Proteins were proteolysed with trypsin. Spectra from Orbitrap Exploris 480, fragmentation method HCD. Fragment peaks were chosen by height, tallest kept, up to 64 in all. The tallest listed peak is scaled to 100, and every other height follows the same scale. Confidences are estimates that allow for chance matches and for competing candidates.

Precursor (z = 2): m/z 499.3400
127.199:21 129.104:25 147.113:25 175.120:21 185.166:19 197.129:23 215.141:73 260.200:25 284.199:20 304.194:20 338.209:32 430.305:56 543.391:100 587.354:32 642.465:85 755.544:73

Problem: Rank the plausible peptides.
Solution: ELLVLGILK
Probability correct: 0.99

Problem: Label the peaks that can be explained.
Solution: 147.11 is y(1) | 260.20 is y(2) | 430.31 is y(4) | 543.39 is y(5) | 642.47 is y(6) | 755.54 is y(7) | 129.10 is y(1)-H2O | 338.21 is b(3)-H2O | 215.14 is a(2) | 284.20 is int. LGI

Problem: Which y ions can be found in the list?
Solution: y1, y2, y4, y5, y6 and y7.

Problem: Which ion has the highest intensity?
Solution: m/z 543.391 = y(5); the last 5 residues (LGILK), charge 1+.

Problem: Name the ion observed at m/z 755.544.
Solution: m/z 755.544: y(7), the last 7 residues (LVLGILK), charge 1+.

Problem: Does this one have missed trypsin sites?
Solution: There are none.